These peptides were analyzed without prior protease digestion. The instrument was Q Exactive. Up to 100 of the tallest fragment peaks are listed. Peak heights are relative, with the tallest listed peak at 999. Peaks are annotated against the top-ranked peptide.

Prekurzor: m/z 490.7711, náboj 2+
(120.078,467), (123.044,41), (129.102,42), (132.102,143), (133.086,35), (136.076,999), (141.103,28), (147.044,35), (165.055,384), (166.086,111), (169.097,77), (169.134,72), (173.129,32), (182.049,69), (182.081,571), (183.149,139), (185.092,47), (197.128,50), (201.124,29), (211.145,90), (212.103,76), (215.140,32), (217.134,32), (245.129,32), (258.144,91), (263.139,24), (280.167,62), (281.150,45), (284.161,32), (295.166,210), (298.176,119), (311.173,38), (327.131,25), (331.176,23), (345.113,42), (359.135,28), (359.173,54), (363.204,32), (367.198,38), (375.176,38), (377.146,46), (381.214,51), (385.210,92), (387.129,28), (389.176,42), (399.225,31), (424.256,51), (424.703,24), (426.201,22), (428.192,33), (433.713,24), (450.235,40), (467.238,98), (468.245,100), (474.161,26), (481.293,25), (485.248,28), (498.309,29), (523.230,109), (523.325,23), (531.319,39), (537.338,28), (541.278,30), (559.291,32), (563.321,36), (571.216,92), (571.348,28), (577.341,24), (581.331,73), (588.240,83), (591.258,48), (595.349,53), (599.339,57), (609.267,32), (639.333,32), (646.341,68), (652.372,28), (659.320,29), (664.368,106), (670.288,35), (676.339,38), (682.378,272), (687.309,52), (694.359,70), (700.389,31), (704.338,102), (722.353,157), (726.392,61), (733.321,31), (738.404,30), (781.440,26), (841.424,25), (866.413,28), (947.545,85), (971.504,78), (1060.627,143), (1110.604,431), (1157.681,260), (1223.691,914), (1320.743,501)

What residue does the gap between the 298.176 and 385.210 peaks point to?
A residue mass of 87.032, that of serine (S), matches the observed gap of 87.034.

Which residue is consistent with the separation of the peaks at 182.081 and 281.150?
Subtraction gives 99.069, which matches the residue mass of valine (V) (99.068).

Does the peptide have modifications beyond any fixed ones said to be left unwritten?
No, there is none to report.

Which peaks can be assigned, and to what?
182.081 = y1 +Y; 281.150 = y2 +V; 185.092 = b2 +SP; 298.176 = b3 +L; 385.210 = b4 +S; 599.339 = b6 +TL; 700.389 = b7 +T; 263.139 = y2-18; 280.167 = b3-18; 367.198 = b4-18; 468.245 = b5-18; 581.331 = b6-18; 682.378 = b7-18; 781.440 = b8-18; 571.348 = a6; 399.225 = PLST internal; 136.076 = imm Y

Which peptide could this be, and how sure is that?
SPLSTLTVY [almost certain]